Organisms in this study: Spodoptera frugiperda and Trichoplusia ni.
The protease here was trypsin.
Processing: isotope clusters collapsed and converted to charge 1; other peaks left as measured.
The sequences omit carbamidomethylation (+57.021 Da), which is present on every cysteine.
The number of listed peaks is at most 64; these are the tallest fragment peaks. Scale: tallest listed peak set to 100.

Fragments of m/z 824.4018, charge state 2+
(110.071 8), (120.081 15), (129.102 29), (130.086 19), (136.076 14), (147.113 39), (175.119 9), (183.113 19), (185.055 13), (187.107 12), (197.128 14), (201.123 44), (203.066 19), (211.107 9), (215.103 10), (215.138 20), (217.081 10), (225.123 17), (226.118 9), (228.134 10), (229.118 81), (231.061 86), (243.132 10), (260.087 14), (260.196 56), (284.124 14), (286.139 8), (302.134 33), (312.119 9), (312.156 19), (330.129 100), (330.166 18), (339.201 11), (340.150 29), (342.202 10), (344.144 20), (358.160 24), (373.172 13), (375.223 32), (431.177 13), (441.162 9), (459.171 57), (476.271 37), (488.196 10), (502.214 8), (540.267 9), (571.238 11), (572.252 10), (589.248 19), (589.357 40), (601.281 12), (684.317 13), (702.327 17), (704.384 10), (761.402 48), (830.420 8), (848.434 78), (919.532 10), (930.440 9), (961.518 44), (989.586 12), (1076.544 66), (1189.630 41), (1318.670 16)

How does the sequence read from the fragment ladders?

The precursor has m/z 824.4018 and charge 2+, which gives a neutral mass of 1646.789 Da.

y series (read from the C-terminus; start 19.018, water plus a proton):
y1 147.113: +128.095 = K
y2 260.196: +113.083 = L/I
y3 375.223: +115.027 = D
y4 476.271: +101.048 = T
y5 589.357: +113.086 = L/I
y6 704.384: +115.027 = D
y7 761.402: +57.018 = G
y8 848.434: +87.032 = S
y9 961.518: +113.084 = L/I
y10 1076.544: +115.026 = D
y11 1189.630: +113.086 = L/I
y12 1318.670: +129.040 = E
Remainder from the last y ion to MH+: 329.13 = a stretch of undetermined residues

The b ions, taken from the N-terminus, build up from a proton (1.007):
b2 231.061: +230.054 = maybe D + D
b3 330.129: +99.068 = V
b4 459.171: +129.042 = E
b5 572.252: +113.081 = L/I

Putting the steps together: [230.054]VELDLSGDLTDLK. This is not a full sequence. Mass does not tell L from I, so L stands for either.

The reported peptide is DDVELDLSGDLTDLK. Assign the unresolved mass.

- DD: calculated 230.054, observed 230.054
Calculated mass 1646.789 Da; observed 1646.789 Da.

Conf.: 99%
Annotated peaks:
y1	147.113
y2	260.196
y3	375.223
y4	476.271
y5	589.357
y6	704.384
y7	761.402
y8	848.434
y9	961.518
y10	1076.544
y11	1189.630
y12	1318.670
b2	231.061
b3	330.129
b4	459.171
b5	572.252
y1-H2O	129.102
y1-NH3	130.086
y8-H2O	830.420
b3-H2O	312.119
b4-H2O	441.162
a2	203.066
a3	302.134
a4	431.177
internal LS-H2O	183.113
internal DV-CO	187.107
internal LT-H2O	197.128
internal LS	201.123
internal VE-H2O	211.107
internal DV	215.103
internal LT	215.138
internal TD	217.081
internal EL-H2O	225.123
internal VE	229.118
internal EL	243.132
internal SGD	260.087
internal GDL	286.139
internal DLT-H2O	312.156
internal DLT	330.166
internal ELD-H2O	340.150
internal VEL	342.202
internal DVE	344.144
internal ELD	358.160
internal DLSG	373.172